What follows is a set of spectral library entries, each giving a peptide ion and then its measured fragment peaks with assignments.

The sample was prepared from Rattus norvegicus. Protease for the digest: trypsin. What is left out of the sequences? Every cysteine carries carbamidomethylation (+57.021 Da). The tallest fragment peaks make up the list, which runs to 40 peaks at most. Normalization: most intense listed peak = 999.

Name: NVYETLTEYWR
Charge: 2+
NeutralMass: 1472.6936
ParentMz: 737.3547
mz_values: [101.071, 110.071, 119.049, 120.081, 122.027, 127.087, 129.102, 130.050, 130.065, 130.086, 136.075, 141.065, 141.102, 147.112, 159.091, 159.112, 164.037, 166.086, 169.097, 175.119, 178.032, 186.123, 187.107, 201.123, 214.118, 223.107, 228.133, 265.117, 277.141, 293.112, 329.148, 341.193, 361.198, 401.192, 419.203, 524.259, 754.350, 968.482, 1097.520, 1260.588]
intensity_values: [84, 207, 66, 329, 63, 73, 169, 59, 77, 83, 999, 61, 138, 71, 114, 58, 79, 84, 161, 160, 142, 564, 58, 74, 161, 125, 68, 55, 99, 55, 57, 147, 55, 90, 65, 57, 77, 110, 67, 200]
ion: [null, null, null, null, null, null, null, null, null, null, "immonium Y", null, null, null, "immonium W", null, null, null, null, "y1", null, "a2", null, null, "b2", null, null, "YE-28 internal", null, "YE internal", null, null, "y2", null, null, "y3", "y5", "y7", "y8", "y9"]
Posterior probability: 0.99

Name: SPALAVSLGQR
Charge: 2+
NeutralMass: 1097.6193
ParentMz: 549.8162
mz_values: [101.071, 102.055, 110.071, 120.081, 129.102, 130.086, 136.075, 141.102, 147.112, 157.097, 157.133, 158.092, 169.097, 173.128, 175.118, 177.102, 185.092, 185.128, 186.087, 201.123, 206.044, 238.118, 240.134, 256.128, 258.144, 282.180, 326.146, 341.217, 343.172, 353.217, 360.198, 369.212, 440.250, 473.282, 560.313, 600.347, 659.381, 730.418, 843.501, 914.539]
intensity_values: [154, 105, 272, 162, 321, 136, 227, 182, 170, 567, 110, 97, 388, 265, 355, 77, 817, 171, 107, 121, 76, 198, 95, 999, 76, 158, 83, 121, 107, 112, 75, 130, 77, 84, 438, 88, 457, 866, 380, 374]
ion: ["immonium Q", null, null, null, null, null, null, "PA-28 internal", null, "a2", "AL-28 internal", "y1-17", "PA internal", "SL-28 internal", "y1", null, "b2", "AL internal", "GQ internal", "SL internal", null, "b3-18", "AVS-18 internal", "b3", "AVS internal", "PAL internal", null, "a4", "y3-17", "PALA internal", "y3", "b4", "b5", "y4", "y5", null, "y6", "y7", "y8", "y9"]
Posterior probability: 0.99